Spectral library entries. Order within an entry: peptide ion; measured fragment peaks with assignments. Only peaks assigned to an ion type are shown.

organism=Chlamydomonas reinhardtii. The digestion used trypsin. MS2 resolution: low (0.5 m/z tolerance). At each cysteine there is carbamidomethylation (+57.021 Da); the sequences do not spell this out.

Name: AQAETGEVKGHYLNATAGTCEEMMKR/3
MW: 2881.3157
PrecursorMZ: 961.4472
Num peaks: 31
693.2 10 b13++ or y12++
694.4 14 y5
750.1 26 y13++ or b14++
785.6 24 b15++
806.6 13 y14++
827.2 17 b16-H2O++
836.0 12 b16++
871.7 30 b17++ or y23+++
888.2 16 y15++
895.3 47 y24+++
950.5 17 b19++
983.4 16 y7
1049.3 42 y18++
1084.6 18 y8
1098.9 35 y19++
1108.6 10 b11
1141.6 61 y9
1142.6 40 y9 M+1
1163.4 17 y20++
1191.9 73 y21++
1212.7 41 y10
1213.6 23 y10 M+1
1242.4 75 y22++
1271.7 11 b12
1306.9 34 y23++
1313.6 32 y11
1314.6 21 y11 M+1
1342.5 100 y24++
1355.0 22 b25++
1384.7 22 y12 or b13
1498.8 18 y13 or b14
Match probability: 99%

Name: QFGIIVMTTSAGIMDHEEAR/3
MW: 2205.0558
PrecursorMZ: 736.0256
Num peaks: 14
246.2 8 y2
375.2 13 y3
428.2 7 b4-H2O
429.2 12 b4-NH3
446.2 10 b4
542.3 10 b5-NH3
709.4 39 y13++
756.3 8 y6
775.1 39 y14++
824.6 64 y15++
881.2 100 y16++
887.3 9 y7
966.3 40 y18++
972.2 18 b18-H2O++
Match probability: 99%

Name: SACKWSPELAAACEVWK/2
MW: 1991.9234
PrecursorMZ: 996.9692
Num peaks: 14
633.3 30 b5
720.4 29 b6
817.6 57 b7
818.5 12 b7 M+1
846.3 24 y7-NH3
847.2 16 y7-NH3 M+1
918.2 30 y15++
953.9 26 y16++
1273.8 100 y11
1274.7 37 y11 M+1
1360.8 98 y12
1361.8 41 y12 M+1
1546.9 40 y13
1547.9 28 y13 M+1
Match probability: 99%